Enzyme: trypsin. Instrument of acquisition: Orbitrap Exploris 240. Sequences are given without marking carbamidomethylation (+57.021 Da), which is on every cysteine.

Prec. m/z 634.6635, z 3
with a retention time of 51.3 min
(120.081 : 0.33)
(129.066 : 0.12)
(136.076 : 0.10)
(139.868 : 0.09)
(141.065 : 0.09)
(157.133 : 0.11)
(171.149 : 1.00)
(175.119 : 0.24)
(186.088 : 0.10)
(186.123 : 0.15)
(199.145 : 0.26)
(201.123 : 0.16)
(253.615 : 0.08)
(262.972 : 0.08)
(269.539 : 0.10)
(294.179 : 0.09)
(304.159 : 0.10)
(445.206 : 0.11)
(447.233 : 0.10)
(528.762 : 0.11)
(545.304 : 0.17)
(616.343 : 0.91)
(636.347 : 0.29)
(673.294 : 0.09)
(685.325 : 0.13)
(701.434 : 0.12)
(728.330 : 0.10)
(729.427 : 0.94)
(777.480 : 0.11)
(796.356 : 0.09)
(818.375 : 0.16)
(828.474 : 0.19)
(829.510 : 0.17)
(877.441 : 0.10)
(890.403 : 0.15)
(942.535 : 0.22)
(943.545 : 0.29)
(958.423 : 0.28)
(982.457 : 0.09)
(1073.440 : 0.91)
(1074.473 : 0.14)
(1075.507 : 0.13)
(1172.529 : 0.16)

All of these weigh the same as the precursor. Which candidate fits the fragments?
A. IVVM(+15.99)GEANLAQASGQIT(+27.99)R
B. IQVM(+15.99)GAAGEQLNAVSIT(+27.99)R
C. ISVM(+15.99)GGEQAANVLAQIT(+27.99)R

Choose C, ISVM(+15.99)GGEQAANVLAQIT(+27.99)R.

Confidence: 90%
Assignments: 729.427 y6; 616.343 y5; 175.119 y1; 942.535 y8; 545.304 y4; 818.375 b8; 201.123 b2; 1074.473 b11; 304.159 y2; 447.233 b4